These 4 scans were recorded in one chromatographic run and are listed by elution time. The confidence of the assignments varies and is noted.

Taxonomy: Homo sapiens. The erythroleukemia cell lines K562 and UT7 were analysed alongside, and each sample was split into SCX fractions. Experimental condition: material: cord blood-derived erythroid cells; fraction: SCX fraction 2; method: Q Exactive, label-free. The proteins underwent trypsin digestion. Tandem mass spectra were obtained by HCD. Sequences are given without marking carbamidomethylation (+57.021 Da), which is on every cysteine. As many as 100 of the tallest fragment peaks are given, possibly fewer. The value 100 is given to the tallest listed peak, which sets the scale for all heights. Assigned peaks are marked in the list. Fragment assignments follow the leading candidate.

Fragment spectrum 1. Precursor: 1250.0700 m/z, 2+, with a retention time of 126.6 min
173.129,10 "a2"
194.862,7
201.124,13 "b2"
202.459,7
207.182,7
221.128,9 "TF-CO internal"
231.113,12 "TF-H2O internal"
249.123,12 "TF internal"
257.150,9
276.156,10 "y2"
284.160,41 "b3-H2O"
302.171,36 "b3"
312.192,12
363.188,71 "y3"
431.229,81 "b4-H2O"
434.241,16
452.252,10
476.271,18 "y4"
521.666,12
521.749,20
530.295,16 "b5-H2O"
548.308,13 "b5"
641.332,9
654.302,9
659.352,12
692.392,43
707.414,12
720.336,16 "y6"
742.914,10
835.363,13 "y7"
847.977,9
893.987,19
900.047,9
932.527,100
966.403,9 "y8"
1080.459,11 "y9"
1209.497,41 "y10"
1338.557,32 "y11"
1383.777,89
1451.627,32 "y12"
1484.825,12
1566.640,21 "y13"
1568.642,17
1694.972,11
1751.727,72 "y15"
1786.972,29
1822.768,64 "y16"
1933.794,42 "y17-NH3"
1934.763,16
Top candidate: SLTFVQAGQDLEENMDEDISEK with an M+1 precursor (prob. 90%)
Formula: C104H164N26O43S
Cleavages seen: 16 of 21
Observed mass: 2498.125 Da (M+1 peak)

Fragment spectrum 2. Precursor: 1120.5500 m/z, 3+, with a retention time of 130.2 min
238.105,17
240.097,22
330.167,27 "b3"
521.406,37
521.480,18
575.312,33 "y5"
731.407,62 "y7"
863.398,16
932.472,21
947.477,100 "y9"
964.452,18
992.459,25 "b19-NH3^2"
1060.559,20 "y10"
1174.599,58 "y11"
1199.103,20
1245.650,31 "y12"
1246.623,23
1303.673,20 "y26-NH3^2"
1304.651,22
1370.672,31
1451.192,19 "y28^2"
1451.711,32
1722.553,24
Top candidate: SLEQYDQVLDGAHGASLTDLANLSEGVSLAER with an M+1 precursor (prob. 70%); SLEQYDQ[Deamidated]VLDGAHGASLTDLANLSEGVSLAER (prob. 10%); SLEQYDQVLDGAHGASLTDLAN[Deamidated]LSEGVSLAER (prob. 5%); something unlisted (prob. 15%)
Observed mass: 3358.628 Da (M+1 peak)

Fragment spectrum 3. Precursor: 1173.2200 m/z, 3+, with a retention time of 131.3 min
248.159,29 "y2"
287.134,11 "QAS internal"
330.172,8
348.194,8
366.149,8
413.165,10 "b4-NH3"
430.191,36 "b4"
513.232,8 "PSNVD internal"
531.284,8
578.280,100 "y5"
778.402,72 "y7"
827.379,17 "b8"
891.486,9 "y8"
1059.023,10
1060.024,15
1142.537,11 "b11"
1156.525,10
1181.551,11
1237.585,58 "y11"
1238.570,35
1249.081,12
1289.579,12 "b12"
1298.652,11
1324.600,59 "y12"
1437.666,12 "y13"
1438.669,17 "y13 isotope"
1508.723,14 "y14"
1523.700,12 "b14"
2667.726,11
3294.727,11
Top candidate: SNLDPSNVDSLFYAAQASQALSGCEISISNETK with an M+1 precursor (prob. 90%)
Formula: C148H234N40O57S
Cleavages seen: 13 of 32
Observed mass: 3516.638 Da (M+1 peak)

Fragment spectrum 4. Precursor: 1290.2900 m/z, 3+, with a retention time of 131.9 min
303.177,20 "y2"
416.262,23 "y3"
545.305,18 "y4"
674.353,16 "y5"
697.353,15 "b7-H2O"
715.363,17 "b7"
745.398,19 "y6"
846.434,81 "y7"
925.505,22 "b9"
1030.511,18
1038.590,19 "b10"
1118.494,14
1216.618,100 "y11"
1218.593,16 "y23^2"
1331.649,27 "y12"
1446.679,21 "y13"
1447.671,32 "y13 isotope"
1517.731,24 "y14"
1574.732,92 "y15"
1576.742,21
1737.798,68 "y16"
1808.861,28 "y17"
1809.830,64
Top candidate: IGTVSQEPILFSCSIAENIAYGADDPSSVTAEEIQR with an M+1 precursor (prob. 75%); IGTVSQEPILFSCSIAEN[Deamidated]IAYGADDPSSVTAEEIQR (prob. 10%)
Either deamidation, or the instrument picked a heavier isotope.
Observed mass: 3867.848 Da (M+1 peak)